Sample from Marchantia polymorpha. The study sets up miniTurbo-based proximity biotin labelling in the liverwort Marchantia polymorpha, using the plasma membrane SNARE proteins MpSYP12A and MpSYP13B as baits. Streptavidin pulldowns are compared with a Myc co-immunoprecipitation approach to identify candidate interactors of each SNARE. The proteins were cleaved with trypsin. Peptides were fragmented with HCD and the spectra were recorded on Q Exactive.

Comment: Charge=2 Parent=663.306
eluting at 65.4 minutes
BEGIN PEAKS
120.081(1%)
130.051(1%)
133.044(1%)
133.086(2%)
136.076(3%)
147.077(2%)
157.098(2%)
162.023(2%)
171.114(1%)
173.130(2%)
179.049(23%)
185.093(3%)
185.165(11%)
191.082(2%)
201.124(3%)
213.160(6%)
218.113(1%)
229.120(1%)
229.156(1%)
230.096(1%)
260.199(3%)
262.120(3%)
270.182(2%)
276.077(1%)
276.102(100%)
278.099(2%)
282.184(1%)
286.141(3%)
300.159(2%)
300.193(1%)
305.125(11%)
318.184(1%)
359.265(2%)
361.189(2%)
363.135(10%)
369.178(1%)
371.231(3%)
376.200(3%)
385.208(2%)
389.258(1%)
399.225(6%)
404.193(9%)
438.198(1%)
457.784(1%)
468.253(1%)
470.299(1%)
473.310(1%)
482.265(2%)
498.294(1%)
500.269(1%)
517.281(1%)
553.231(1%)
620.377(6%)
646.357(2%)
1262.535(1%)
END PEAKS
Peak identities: Imm-C(cam) 133.04 | Imm-Y 136.08 | int. SP-CO 157.10 | int. IG 171.11 | int. VT-CO 173.13 | y(1) 179.05 | int. SP 185.09 | a(2) 185.17 | int. VT 201.12 | b(2) 213.16 | int. EV 229.12 | b(3) 270.18 | y(2) 276.10 | int. GEV 286.14 | int. IGE 300.16 | y(3) 363.14 | a(4) 371.23 | b(4) 399.23 | a(5) 470.30 | b(5) 498.29
Best candidate: VIGEVTSGGYSPC(+57.02)
Confidence in the match: firm
PTMs: carbamidomethylation on C13
Formula: C56H88N14O21S
Intensity explained: 70%
Protein: Aminomethyltransferase, mitochondrial (AXG93_1474s1190, A0A176WBQ4)
Location: 775-787
Organism: Marchantia polymorpha
Cleavage: one end was not made by the enzyme